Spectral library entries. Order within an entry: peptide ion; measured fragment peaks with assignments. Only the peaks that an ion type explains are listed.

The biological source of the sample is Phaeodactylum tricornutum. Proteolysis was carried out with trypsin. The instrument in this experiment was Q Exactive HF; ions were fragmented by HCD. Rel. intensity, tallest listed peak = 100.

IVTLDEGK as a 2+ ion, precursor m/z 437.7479
102.055 [15] [Imm-E]
129.102 [73] [y1-H2O]
130.086 [38] [y1-NH3]
147.113 [51] [y1]
185.165 [100] [a2]
204.134 [47] [y2]
213.159 [20] [b2]
315.167 [30] [y3-H2O]
330.168 [21] [int. TLD]
333.177 [28] [y3]
448.204 [38] [y4]
561.290 [16] [y5]
662.337 [52] [y6]
761.402 [12] [y7]
Match confidence: 99%

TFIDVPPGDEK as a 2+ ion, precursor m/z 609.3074
102.055 [22] [Imm-E]
120.081 [53] [Imm-F]
129.102 [67] [y1-H2O]
130.087 [27] [y1-NH3]
147.113 [55] [y1]
221.129 [100] [a2]
249.123 [38] [b2]
362.205 [28] [b3]
545.254 [20] [y5]
642.310 [91] [y6]
Match confidence: 99%

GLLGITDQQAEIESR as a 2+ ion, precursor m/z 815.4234
143.118 [66] [a2]
171.113 [67] [b2]
175.119 [49] [y1]
187.143 [8] [int. IT-CO]
215.138 [21] [int. IT]
244.093 [10] [int. DQ]
262.151 [44] [y2]
284.197 [29] [b3]
313.222 [25] [a4]
341.218 [66] [b4]
391.192 [24] [y3]
504.272 [30] [y4]
633.316 [24] [y5]
704.354 [36] [y6]
832.411 [31] [y7]
943.457 [28] [y8-NH3]
960.472 [47] [y8]
1075.501 [42] [y9]
1176.545 [100] [y10]
1346.654 [34] [y12]
Match confidence: 99%